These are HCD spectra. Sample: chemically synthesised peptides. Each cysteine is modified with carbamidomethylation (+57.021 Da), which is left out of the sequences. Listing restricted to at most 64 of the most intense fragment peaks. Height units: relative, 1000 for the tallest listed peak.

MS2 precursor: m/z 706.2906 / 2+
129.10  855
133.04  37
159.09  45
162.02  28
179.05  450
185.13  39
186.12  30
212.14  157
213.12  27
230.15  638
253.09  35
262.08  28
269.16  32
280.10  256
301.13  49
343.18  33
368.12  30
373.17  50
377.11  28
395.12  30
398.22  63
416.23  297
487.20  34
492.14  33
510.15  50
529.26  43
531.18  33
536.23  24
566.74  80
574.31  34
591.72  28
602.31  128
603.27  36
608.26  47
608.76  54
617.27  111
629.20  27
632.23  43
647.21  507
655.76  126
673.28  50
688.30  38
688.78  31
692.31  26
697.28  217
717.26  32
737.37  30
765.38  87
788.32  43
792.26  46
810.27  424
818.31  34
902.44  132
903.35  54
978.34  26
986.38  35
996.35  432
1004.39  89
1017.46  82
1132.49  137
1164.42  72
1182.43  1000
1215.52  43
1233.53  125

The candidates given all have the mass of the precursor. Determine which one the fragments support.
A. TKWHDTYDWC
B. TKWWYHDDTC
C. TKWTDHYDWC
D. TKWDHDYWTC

B, sequence TKWWYHDDTC. Matched b and y ions by option: 9 for A, 20 for B, 9 for C and 12 for D.

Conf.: 0.99
Annotated peaks:
m/z 133.04: imm(C(cam))
m/z 159.09: imm(W)
m/z 179.05: y1
m/z 212.14: b2-H2O
m/z 213.12: b2-NH3
m/z 230.15: b2
m/z 253.09: internal HD
m/z 262.08: y2-H2O
m/z 280.10: y2
m/z 301.13: internal YH
m/z 368.12: internal HDD
m/z 373.17: internal WW
m/z 377.11: y3-H2O
m/z 395.12: y3
m/z 398.22: b3-H2O
m/z 416.23: b3
m/z 492.14: y4-H2O
m/z 510.15: y4
m/z 531.18: internal YHDD
m/z 536.23: internal WWY
m/z 566.74: b8(2+)
m/z 591.72: y8(2+)
m/z 602.31: b4
m/z 608.26: b9-H2O(2+)
m/z 608.76: b9-NH3(2+)
m/z 617.27: b9(2+)
m/z 629.20: y5-H2O
m/z 647.21: y5
m/z 655.76: y9(2+)
m/z 673.28: internal WWYH
m/z 697.28: parent-H2O(2+)
m/z 737.37: a5
m/z 765.38: b5
m/z 792.26: y6-H2O
m/z 810.27: y6
m/z 902.44: b6
m/z 978.34: y7-H2O
m/z 996.35: y7
m/z 1017.46: b7
m/z 1132.49: b8
m/z 1164.42: y8-H2O
m/z 1182.43: y8
m/z 1215.52: b9-H2O
m/z 1233.53: b9